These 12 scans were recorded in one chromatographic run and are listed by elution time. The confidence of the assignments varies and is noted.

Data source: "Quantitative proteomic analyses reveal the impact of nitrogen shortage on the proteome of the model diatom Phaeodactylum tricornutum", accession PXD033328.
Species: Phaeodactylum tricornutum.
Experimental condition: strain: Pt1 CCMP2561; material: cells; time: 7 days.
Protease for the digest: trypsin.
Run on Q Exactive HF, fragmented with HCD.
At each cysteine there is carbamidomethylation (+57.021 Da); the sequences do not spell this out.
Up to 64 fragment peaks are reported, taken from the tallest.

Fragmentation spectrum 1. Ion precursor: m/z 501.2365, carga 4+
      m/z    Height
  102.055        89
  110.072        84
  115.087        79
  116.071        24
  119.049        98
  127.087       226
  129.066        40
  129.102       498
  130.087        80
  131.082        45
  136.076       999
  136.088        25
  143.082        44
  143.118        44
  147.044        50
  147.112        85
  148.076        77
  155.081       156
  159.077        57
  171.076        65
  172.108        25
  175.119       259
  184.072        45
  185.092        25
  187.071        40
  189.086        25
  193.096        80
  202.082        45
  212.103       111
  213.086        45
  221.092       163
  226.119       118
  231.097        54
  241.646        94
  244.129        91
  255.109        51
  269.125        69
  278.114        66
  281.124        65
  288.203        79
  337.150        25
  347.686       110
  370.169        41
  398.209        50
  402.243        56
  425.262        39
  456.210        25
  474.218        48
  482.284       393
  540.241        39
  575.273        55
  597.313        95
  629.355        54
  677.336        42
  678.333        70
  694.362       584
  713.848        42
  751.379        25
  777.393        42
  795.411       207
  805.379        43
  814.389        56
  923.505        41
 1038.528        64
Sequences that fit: unidentified

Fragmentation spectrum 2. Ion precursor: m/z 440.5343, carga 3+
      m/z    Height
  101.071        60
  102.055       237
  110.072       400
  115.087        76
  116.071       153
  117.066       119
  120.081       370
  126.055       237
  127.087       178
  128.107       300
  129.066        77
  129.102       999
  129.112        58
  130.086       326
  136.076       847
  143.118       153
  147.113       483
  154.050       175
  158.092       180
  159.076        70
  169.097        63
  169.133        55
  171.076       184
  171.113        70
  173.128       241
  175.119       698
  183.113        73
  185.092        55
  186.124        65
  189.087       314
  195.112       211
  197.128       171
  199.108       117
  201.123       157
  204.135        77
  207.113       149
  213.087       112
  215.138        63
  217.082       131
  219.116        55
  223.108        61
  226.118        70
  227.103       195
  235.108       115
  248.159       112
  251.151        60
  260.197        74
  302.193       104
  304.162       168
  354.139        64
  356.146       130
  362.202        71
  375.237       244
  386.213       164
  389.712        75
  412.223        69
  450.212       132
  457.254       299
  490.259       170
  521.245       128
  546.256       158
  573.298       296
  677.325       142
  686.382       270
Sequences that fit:
- SETDHLM(ox)DLSR (0.50)
- none of these (0.50)
Ions assigned: [(175.12, "y1"), (375.24, "y3"), (490.26, "y4"), (217.08, "b2"), (158.09, "y1-NH3"), (573.30, "y5-CH4SO"), (686.38, "y6-CH4SO"), (189.09, "a2"), (102.06, "E immonium"), (110.07, "H immonium"), (129.11, "R immonium")]

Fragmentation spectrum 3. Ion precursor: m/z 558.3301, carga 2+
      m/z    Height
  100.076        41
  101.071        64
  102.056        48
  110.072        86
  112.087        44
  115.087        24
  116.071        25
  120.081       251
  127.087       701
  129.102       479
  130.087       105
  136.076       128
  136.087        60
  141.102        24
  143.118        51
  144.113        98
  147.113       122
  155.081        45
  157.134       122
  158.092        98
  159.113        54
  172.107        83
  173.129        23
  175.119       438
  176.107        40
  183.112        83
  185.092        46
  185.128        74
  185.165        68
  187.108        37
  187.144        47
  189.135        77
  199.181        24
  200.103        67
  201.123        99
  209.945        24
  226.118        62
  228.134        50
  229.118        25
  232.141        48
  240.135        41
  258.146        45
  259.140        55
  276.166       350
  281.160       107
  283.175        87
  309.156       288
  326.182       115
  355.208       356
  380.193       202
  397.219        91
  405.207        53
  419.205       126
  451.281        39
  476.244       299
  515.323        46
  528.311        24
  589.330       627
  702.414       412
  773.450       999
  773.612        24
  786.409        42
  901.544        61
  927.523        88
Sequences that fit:
- KERLITPMK (0.35)
- none of these (0.65)
Ions assigned: [(147.11, "y1"), (476.24, "y4"), (589.33, "y5"), (702.41, "y6"), (258.15, "b2"), (129.10, "y1-H2O"), (130.09, "y1-NH3"), (240.14, "b2-H2O"), (397.22, "b3-NH3"), (112.09, "R-NH3 immonium")]

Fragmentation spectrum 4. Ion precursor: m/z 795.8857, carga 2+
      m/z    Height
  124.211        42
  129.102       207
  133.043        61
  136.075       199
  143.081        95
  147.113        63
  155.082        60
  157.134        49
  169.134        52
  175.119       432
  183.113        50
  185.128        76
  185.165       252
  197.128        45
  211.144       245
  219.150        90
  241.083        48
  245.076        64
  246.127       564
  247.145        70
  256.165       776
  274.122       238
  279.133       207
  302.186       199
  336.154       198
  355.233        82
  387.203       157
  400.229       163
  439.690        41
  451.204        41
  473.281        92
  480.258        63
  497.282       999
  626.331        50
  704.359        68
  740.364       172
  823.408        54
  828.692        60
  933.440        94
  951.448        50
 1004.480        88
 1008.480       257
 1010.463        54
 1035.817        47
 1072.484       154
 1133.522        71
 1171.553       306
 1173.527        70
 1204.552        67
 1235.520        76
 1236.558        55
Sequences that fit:
- AALVYGQM(ox)NEPPGAR isolated at M+1 (0.90)
Formula: C68H108N20O22S
Intensity explained: 52%
Backbone bonds with an ion: 9 of 14
Ions assigned: [(175.12, "y1"), (400.23, "y4"), (497.28, "y5"), (626.33, "y6"), (740.36, "y7"), (1072.48, "y10"), (143.08, "b2"), (256.17, "b3"), (355.23, "b4"), (480.26, "y5-NH3"), (823.41, "y8-CH4SO"), (1008.48, "y10-CH4SO"), (1171.55, "y11-CH4SO"), (1173.53, "b11-NH3"), (155.08, "internal PG"), (157.13, "internal AL-CO"), (185.13, "internal AL"), (136.08, "Y immonium")]

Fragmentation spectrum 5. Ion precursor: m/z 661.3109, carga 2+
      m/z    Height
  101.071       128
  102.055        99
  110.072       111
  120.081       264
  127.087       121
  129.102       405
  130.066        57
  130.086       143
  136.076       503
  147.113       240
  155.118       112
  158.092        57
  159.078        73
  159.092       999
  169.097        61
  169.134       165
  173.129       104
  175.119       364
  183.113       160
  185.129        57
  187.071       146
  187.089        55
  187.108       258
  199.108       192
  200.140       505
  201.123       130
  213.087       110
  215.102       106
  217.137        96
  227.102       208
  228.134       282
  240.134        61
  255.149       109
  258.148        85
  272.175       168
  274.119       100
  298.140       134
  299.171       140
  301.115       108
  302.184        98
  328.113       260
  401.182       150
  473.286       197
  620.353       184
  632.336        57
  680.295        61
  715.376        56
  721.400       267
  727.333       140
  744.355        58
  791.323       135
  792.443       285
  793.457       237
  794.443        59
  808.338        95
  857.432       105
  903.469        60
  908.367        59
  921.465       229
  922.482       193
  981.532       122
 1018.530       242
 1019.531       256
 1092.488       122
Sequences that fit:
- VDWLQEEM(ox)QK (0.80)
- none of these (0.20)
Ions assigned: [(147.11, "y1"), (680.30, "y5"), (808.34, "y6"), (215.10, "b2"), (401.18, "b3"), (129.10, "y1-H2O"), (130.09, "y1-NH3"), (258.15, "y2-NH3"), (744.36, "y6-CH4SO"), (791.32, "y6-NH3"), (857.43, "y7-CH4SO"), (187.11, "a2"), (101.07, "Q immonium"), (102.06, "E immonium"), (159.09, "W immonium")]
Further peaks fit a co-eluting peptide: ADNPEATFGGIAR, 2+, precursor 659.82. Ions: y1 175.12, b2 187.07, b3 301.12, y5 473.29, y6 620.35, y7 721.40, y10 1018.53

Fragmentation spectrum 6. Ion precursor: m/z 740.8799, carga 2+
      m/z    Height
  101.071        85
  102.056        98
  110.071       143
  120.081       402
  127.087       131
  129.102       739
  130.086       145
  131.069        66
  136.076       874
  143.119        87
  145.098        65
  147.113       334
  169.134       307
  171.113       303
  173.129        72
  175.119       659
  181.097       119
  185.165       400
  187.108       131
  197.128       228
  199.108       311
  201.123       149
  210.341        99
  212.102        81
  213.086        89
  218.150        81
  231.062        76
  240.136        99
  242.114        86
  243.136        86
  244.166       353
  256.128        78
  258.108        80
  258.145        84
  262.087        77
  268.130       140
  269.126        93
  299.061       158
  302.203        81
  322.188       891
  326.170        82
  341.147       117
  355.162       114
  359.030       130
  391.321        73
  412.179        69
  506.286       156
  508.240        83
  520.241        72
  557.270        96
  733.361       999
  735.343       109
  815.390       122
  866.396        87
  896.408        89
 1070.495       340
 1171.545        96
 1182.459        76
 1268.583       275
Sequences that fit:
- IVPTSSYPGAADFR (0.70)
- none of these (0.30)
Ions assigned: [(175.12, "y1"), (322.19, "y2"), (733.36, "y7"), (896.41, "y8"), (1070.50, "y10"), (1171.55, "y11"), (1268.58, "y12"), (185.17, "a2"), (169.13, "internal VP-CO"), (171.11, "internal PT-CO"), (181.10, "internal PT-H2O"), (197.13, "internal VP"), (199.11, "internal PT"), (258.11, "internal AAD"), (120.08, "F immonium"), (136.08, "Y immonium")]

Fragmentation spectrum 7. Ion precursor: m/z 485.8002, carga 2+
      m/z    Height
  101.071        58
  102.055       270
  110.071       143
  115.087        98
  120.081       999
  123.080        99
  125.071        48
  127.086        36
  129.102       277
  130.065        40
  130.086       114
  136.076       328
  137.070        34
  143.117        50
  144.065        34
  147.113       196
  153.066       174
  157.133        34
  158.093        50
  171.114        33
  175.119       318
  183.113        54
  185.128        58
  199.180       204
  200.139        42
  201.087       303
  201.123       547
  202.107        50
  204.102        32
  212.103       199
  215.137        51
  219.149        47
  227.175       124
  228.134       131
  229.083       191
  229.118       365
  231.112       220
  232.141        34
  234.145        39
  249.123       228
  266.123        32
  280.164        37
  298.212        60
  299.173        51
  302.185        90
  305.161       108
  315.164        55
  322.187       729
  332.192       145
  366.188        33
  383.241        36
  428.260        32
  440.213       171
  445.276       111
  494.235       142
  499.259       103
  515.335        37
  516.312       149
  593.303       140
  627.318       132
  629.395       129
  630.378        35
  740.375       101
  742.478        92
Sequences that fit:
- VELLAINAK (0.98)
Formula: C44H79N11O13
Error: -0.0 ppm
Intensity explained: 28%
Backbone bonds with an ion: 6 of 8
Taxon: Phaeodactylum tricornutum
Ions assigned: [(147.11, "y1"), (332.19, "y3"), (445.28, "y4"), (516.31, "y5"), (629.40, "y6"), (742.48, "y7"), (229.12, "b2"), (129.10, "y1-H2O"), (130.09, "y1-NH3"), (200.14, "y2-H2O"), (315.16, "y3-NH3"), (201.12, "a2"), (298.21, "internal LLA"), (102.06, "E immonium")]

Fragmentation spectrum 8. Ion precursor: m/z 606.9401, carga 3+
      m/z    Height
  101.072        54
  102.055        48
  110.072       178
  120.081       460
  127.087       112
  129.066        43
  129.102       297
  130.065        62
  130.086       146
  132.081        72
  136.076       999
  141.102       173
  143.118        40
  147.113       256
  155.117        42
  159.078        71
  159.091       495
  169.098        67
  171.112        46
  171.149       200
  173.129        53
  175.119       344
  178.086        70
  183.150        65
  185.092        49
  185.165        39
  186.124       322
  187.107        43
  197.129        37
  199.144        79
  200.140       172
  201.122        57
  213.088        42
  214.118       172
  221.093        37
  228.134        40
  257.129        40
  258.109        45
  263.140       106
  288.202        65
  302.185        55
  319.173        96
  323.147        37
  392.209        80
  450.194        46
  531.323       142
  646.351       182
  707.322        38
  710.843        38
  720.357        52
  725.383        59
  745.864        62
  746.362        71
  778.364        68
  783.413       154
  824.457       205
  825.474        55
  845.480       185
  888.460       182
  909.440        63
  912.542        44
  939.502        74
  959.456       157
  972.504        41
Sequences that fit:
- YGWDDDGAGVHDVIGSR (0.90)
Formula: C78H111N23O28
Error: +0.9 ppm
Intensity explained: 36%
Backbone bonds with an ion: 7 of 16
Taxon: Phaeodactylum tricornutum
Ions assigned: [(175.12, "y1"), (319.17, "y3"), (531.32, "y5"), (646.35, "y6"), (783.41, "y7"), (392.21, "y7++"), (939.50, "y9"), (221.09, "b2"), (228.13, "internal AGV"), (110.07, "H immonium"), (136.08, "Y immonium"), (159.09, "W immonium")]

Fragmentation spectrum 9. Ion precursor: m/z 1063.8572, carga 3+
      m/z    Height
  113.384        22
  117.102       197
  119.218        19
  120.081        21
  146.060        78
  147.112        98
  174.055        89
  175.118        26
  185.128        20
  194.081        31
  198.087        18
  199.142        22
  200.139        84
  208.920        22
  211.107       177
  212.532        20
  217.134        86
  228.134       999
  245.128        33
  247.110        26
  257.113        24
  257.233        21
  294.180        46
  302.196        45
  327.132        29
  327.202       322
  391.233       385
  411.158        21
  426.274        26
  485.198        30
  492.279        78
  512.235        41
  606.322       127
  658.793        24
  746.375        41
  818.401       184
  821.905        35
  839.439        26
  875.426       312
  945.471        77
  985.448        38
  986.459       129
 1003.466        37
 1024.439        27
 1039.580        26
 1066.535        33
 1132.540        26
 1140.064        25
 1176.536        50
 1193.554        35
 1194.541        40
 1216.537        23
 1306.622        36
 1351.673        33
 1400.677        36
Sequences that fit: no confident match

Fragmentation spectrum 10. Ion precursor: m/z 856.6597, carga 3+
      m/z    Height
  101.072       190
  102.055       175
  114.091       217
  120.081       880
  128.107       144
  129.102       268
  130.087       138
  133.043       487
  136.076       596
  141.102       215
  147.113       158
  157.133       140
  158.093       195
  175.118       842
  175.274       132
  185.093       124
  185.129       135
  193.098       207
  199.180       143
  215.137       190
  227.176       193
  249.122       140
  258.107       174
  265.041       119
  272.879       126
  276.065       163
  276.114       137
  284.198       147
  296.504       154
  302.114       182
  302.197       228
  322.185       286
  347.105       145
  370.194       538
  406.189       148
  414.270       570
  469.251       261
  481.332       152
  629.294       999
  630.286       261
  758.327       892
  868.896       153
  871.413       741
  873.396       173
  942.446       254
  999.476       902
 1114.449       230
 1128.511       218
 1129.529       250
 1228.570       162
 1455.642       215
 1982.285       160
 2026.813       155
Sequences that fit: no peptide assigned

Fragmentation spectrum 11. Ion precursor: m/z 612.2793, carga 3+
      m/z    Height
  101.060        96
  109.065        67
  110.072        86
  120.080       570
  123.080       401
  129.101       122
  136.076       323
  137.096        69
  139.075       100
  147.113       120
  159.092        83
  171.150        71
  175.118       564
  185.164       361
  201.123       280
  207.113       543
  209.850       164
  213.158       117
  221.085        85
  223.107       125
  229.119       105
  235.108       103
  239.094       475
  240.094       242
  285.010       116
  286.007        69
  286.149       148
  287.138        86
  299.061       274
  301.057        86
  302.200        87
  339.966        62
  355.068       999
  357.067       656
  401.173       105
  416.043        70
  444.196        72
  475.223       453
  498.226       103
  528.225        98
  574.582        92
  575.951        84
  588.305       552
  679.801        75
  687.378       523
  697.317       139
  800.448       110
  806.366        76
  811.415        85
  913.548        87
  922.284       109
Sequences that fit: not identified

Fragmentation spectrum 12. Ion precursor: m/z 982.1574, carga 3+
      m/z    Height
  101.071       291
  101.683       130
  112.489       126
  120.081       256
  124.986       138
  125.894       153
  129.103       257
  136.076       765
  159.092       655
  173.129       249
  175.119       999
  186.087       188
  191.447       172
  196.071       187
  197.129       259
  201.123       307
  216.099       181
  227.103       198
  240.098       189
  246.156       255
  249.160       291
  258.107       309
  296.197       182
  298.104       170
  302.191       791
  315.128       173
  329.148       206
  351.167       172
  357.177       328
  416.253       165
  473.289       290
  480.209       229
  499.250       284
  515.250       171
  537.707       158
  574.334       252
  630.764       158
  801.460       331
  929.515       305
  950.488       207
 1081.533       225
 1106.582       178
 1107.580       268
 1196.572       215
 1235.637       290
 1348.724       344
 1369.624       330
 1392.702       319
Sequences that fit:
- AAEQVVFGDPEITTGASNDLQQVTNIAR (0.90)
Formula: C125H202N36O46
Error: -2.4 ppm
Intensity explained: 30%
Backbone bonds with an ion: 6 of 27
Taxon: Phaeodactylum tricornutum
Ions assigned: [(175.12, "y1"), (246.16, "y2"), (574.33, "y5"), (801.46, "y7"), (929.52, "y8"), (499.25, "b5"), (1392.70, "y26-H2O++"), (216.10, "internal GAS"), (329.15, "internal AEQ"), (357.18, "internal EQV"), (101.07, "Q immonium"), (120.08, "F immonium")]